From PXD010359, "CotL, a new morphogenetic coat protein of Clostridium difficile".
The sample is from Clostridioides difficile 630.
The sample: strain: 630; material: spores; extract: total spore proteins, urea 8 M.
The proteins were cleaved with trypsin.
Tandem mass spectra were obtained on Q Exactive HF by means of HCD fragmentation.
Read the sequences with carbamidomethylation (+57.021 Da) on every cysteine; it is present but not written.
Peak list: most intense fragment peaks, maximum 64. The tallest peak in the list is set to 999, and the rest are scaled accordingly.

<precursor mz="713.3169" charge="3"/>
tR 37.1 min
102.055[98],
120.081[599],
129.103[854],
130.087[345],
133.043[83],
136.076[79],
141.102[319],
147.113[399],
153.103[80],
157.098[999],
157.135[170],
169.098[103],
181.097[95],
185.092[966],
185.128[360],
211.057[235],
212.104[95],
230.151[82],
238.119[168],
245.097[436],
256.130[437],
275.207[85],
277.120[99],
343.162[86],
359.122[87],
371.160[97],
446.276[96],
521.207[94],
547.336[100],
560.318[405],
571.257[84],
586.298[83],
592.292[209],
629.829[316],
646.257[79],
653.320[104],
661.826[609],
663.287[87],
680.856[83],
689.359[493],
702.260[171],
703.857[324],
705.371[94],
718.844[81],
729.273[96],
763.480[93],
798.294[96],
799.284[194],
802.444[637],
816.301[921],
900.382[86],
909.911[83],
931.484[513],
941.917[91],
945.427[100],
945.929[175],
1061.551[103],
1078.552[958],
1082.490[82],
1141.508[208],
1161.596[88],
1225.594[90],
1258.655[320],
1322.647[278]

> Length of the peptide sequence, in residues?
19 residues in total.

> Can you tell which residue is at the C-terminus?
K, that is, lysine.

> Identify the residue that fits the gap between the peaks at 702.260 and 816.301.
The gap equals 114.041 and corresponds to asparagine (N), which has a residue mass of 114.043.

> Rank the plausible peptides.
SPASDDENPM[+15.9949]FELENGNKK
Chance of being right: 99%

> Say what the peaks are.
y1 (147.11), y2 (275.21), y4 (446.28), y5 (560.32), y6 (689.36), y7 (802.44), y8 (931.48), y9 (1078.55), y10 (1225.59), y11 (1322.65), y11 2+ (661.83), y12 2+ (718.84), y16 2+ (941.92), b2 (185.09), b3 (256.13), b4 (343.16), b7 (702.26), b8 (816.30), y1-H2O (129.10), y1-NH3 (130.09), y10-CH4SO (1161.60), y11-CH4SO 2+ (629.83), y11-NH3 2+ (653.32), y16-CH4SO 2+ (909.91), b3-H2O (238.12), b8-H2O (798.29), b8-NH3 (799.28), a2 (157.10), int. PA-CO (141.10), int. PA (169.10), int. NP (212.10), int. PM[+15.9949] (245.10), int. FE (277.12), int. DEN (359.12), int. PASD (371.16), int. PM[+15.9949]FE (521.21), imm(E) (102.06), imm(F) (120.08)

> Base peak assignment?
The peak at m/z 157.098 comes from a2, that is, the first 2 residues (SP), charge 1+, minus CO.

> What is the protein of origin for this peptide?
(R)-2-hydroxy-4-methylpentanoate CoA-transferase (hadA, Q5U921), residues 51 to 69.

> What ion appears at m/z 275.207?
The peak at m/z 275.207 is the ion y2, which here means the last 2 residues (KK), charge 1+.

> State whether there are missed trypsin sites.
Yes, 1; the enzyme did not cut after K18.